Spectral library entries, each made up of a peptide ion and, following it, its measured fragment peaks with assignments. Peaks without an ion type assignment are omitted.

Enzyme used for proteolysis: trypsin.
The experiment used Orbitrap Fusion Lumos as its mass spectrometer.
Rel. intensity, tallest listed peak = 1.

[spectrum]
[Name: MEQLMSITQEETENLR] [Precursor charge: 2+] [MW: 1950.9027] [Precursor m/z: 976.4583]
Product m/z      height         Ion
   1119.523        1.00          y9
   1319.642        0.97         y11
    389.148        0.68          b3
   1450.683        0.55         y12
   1232.613        0.22         y10
    261.089        0.22          b2
    890.419        0.21          y7
    101.071        0.19      imm(Q)
   1018.480        0.18          y8
    761.376        0.17          y6
    175.119        0.15          y1
    233.095        0.15          a2
    502.231        0.15          b4
    632.335        0.14          y5
    258.109        0.14 internal EQ
    402.245        0.13          y3
   1563.764        0.11         y13
    104.053        0.11      imm(M)
   1001.451        0.09      y8-NH3
    240.099        0.05 internal EQ-H2O
ID confidence: very strong, 99%

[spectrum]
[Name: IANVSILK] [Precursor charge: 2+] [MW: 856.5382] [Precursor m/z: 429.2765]
Product m/z      height         Ion
    744.460        1.00          y7
    673.423        0.65          y6
    157.133        0.63          a2
    283.139        0.50 internal NVS-H2O
    460.311        0.41          y4
    260.196        0.35          y2
    185.128        0.34          b2
    214.118        0.26 internal NV
    467.257        0.26      b5-H2O
    301.150        0.24 internal NVS
    186.123        0.22 internal NV-CO
    147.113        0.21          y1
    129.102        0.20      y1-H2O
    373.278        0.15          y3
    559.379        0.14          y5
    186.087        0.13 internal AN
    372.185        0.13 internal ANVS
    201.123        0.13 internal SI
    299.171        0.10          b3
    285.155        0.09 internal ANV
    173.128        0.08 internal SI-CO
    130.086        0.08      y1-NH3
    656.399        0.06      y6-NH3
    242.186        0.05      y2-H2O
    727.434        0.05      y7-NH3
    485.270        0.04          b5
    187.107        0.03 internal VS
    414.235        0.03 internal NVSI
    457.275        0.03          a5
    581.325        0.03      b6-NH3
    183.113        0.02 internal SI-H2O
ID confidence: very strong, 99%

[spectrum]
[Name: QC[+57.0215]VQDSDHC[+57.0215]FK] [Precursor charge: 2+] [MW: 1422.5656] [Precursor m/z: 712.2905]
Product m/z      height         Ion
    272.069        1.00      b2-NH3
    908.356        0.97          y7
   1018.397        0.88      y8-H2O
    591.269        0.63          y4
   1036.410        0.55          y8
    454.213        0.55          y3
   1135.484        0.54          y9
    793.319        0.47          y6
    556.697        0.41    b9-H2O²⁺
    271.083        0.36      b2-H2O
    289.096        0.36          b2
    294.180        0.28          y2
    613.237        0.25      b5-H2O
    706.289        0.22          y5
    371.135        0.22      b3-NH3
    101.070        0.22          a1
    815.310        0.21      b7-H2O
    370.150        0.20      b3-H2O
    110.071        0.19      imm(H)
    147.112        0.18          y1
    129.102        0.15      y1-H2O
ID confidence: very strong, 99%

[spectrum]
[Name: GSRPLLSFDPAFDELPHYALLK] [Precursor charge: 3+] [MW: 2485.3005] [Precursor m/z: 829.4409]
Product m/z      height         Ion
    973.506        1.00          b9
    841.492        0.64          y7
    120.080        0.21      imm(F)
    624.385        0.20          b6
   1141.588        0.18         b11
    582.304        0.17 internal PHYAL
    695.388        0.15 internal PHYALL
    235.117        0.11 internal PH
    431.192        0.11 internal FDPA
    858.475        0.09          b8
    607.383        0.09          y5
    263.103        0.09 internal FD
    147.112        0.09          y1
    129.102        0.08      y1-H2O
    169.097        0.07 internal PA
   1345.706        0.07         y11
    711.412        0.07          b7
    130.086        0.06      y1-NH3
    301.161        0.05          b3
   1403.690        0.05         b13
    744.441        0.05          y6
   1113.598        0.05         a11
    571.303        0.05       b11²⁺
    511.292        0.05          b5
    260.197        0.05          y2
   1083.604        0.05          y9
    535.777        0.04       b10²⁺
    372.723        0.04        y6²⁺
    245.076        0.04 internal DE
    757.406        0.04       y13²⁺
    954.572        0.04          y8
    392.141        0.04 internal FDE
    373.278        0.03          y3
    485.249        0.03 internal HYAL
    141.102        0.03 internal PA-CO
    136.075        0.02      imm(Y)
ID confidence: very strong, 99%